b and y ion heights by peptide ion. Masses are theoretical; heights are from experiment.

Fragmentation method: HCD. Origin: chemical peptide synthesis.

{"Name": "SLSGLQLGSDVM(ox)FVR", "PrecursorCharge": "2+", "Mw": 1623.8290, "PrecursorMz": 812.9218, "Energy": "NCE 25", "peak_mz": [175.119, 201.123, 274.187, 288.155, 345.177, 421.256, 458.261, 584.295, 586.320, 640.837, 667.360, 669.348, 699.404, 712.864, 756.425, 769.406, 782.387, 869.419, 926.440, 1039.524, 1167.583, 1204.588, 1280.667, 1337.688, 1424.720, 1450.725], "abundance": [10, 8, 3, 4, 9, 7, 12, 8, 13, 4, 6, 3, 15, 13, 2, 1, 9, 15, 100, 55, 40, 1, 3, 6, 7, 3], "ann": ["y1", "b2", "y2", "b3", "b4", "y3", "b5", "y10++", "b6", "y11++", "y5", "y12++", "b7", "y13++", "b8", "y14++", "y6", "y7", "y8", "y9", "y10", "b12", "y11", "y12", "y13", "b14"]}

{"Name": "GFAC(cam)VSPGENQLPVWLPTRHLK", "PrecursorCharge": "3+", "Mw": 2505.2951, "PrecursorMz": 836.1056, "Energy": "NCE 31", "peak_mz": [147.113, 205.097, 260.197, 276.134, 376.232, 436.165, 535.233, 623.875, 751.457, 801.467, 864.541, 894.499, 943.026, 986.542, 1036.076, 1050.621, 1116.091, 1151.610, 1246.742], "abundance": [27, 37, 24, 27, 4, 8, 7, 6, 45, 6, 18, 12, 97, 100, 19, 11, 12, 10, 57], "ann": ["y1", "b2", "y2", "b3", "y6++", "b4", "b5", "y10++", "y6", "y13++", "y7", "y15++", "y16++", "y17++", "y18++", "y8", "y19++", "y20++", "y10"]}

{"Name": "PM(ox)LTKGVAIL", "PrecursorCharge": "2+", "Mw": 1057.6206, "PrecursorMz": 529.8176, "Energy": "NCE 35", "peak_mz": [132.102, 245.095, 245.186, 316.223, 322.675, 358.180, 372.210, 407.728, 459.227, 464.270, 587.322, 600.408, 644.344, 701.456, 743.412, 814.449, 927.533, 961.575], "abundance": [45, 100, 56, 4, 2, 21, 12, 64, 27, 22, 27, 10, 21, 15, 31, 81, 14, 13], "ann": ["y1", "b2", "y2", "y3", "b6++", "b3", "b7++", "b8++", "b4", "b9++", "b5", "y6", "b6", "y7", "b7", "b8", "b9", "y9"]}

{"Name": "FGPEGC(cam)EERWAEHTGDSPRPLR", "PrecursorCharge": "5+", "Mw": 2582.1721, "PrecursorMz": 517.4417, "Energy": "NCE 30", "peak_mz": [175.119, 205.097, 363.224, 379.204, 385.256, 449.249, 488.214, 499.773, 559.957, 568.302, 602.971, 632.823, 645.986, 699.329, 718.336, 725.442, 761.350], "abundance": [24, 45, 82, 15, 4, 26, 19, 69, 7, 25, 15, 13, 17, 22, 100, 23, 88], "ann": ["y1", "b2", "y6++", "y10+++", "y3", "y8++", "b5", "y9++", "y14+++", "y10++", "y15+++", "y11++", "y16+++", "y17+++", "y18+++", "y6", "y19+++"]}

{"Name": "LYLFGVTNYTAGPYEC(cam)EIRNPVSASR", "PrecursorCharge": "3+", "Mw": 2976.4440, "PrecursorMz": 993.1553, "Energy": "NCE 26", "peak_mz": [175.119, 262.151, 277.155, 390.239, 420.220, 443.746, 500.288, 537.307, 594.329, 616.341, 644.825, 709.346, 730.384, 794.445, 839.404, 867.915, 903.434, 908.488, 953.957, 999.569, 1035.489, 1071.551, 1092.511, 1143.034, 1300.657], "abundance": [6, 1, 29, 7, 4, 2, 5, 2, 4, 5, 7, 3, 5, 10, 18, 61, 42, 3, 61, 4, 38, 6, 100, 40, 16], "ann": ["y1", "y2", "b2", "b3", "y4", "y8++", "y9++", "b4", "b5", "y6", "y11++", "y12++", "y7", "b7", "y14++", "y15++", "y16++", "b8", "y17++", "y9", "y18++", "b9", "y19++", "y20++", "b12"]}

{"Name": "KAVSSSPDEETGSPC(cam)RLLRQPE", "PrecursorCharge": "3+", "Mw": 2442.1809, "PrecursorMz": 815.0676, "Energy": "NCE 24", "peak_mz": [200.139, 245.113, 299.208, 386.240, 473.272, 560.304, 707.367, 771.888, 772.384, 836.410, 893.923, 901.423, 901.426, 942.449, 985.965, 1029.481, 1030.469, 1072.997, 1122.532, 1158.050], "abundance": [21, 9, 29, 13, 11, 16, 19, 8, 17, 44, 5, 3, 3, 62, 38, 42, 13, 100, 74, 60], "ann": ["b2", "y2", "b3", "b4", "b5", "b6", "y12++", "y13++", "b8", "y14++", "y15++", "b17++", "b9", "y16++", "y17++", "y18++", "b10", "y19++", "y20++", "y21++"]}

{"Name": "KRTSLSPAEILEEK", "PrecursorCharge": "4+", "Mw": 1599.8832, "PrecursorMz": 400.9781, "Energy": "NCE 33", "peak_mz": [147.113, 259.645, 276.155, 281.168, 285.203, 293.687, 316.187, 337.203, 385.730, 405.198, 421.248, 473.283, 485.769, 518.282, 542.311, 586.367, 631.366, 673.399, 760.409, 841.489, 970.532], "abundance": [45, 9, 60, 2, 2, 4, 4, 49, 43, 37, 57, 3, 49, 100, 11, 12, 27, 37, 7, 17, 17], "ann": ["y1", "y4++", "y2", "b8+++", "b2", "b5++", "y5++", "b6++", "b7++", "y3", "b8++", "b4", "b9++", "y4", "b10++", "b5", "y5", "b6", "y6", "b8", "b9"]}

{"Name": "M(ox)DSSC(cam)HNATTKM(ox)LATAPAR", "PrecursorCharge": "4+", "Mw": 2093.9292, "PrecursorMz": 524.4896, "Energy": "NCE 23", "peak_mz": [172.108, 258.150, 263.070, 343.209, 350.102, 367.615, 414.246, 423.729, 424.637, 460.155, 503.876, 515.294, 527.555, 538.300, 553.608, 561.237, 582.619, 584.917, 586.331, 588.824, 611.630, 624.342, 625.250, 649.972, 681.364, 699.415, 790.829, 841.353], "abundance": [17, 8, 35, 56, 9, 16, 29, 10, 16, 12, 23, 71, 67, 10, 13, 12, 32, 11, 22, 21, 100, 20, 11, 70, 22, 14, 10, 7], "ann": ["y3++", "y5++", "b2", "y3", "b3", "b6++", "y4", "y8++", "b7++", "b8++", "b13+++", "y5", "b14+++", "y10++", "y15+++", "b15+++", "y16+++", "b16+++", "y6", "y11++", "y17+++", "y12++", "b11++", "y18+++", "y13++", "y7", "b14++", "b15++"]}

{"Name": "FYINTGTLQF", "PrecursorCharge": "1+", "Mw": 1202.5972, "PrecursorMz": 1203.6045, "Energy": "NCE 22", "peak_mz": [294.145, 311.139, 407.229, 424.223, 508.277, 538.266, 565.298, 639.314, 666.346, 696.335, 780.389, 797.383, 910.467, 1038.526, 1056.536], "abundance": [11, 5, 6, 5, 4, 9, 13, 33, 57, 13, 96, 44, 89, 100, 3], "ann": ["y2", "b2", "y3", "b3", "y4", "b4", "y5", "b5", "y6", "b6", "y7", "b7", "b8", "b9", "y9"]}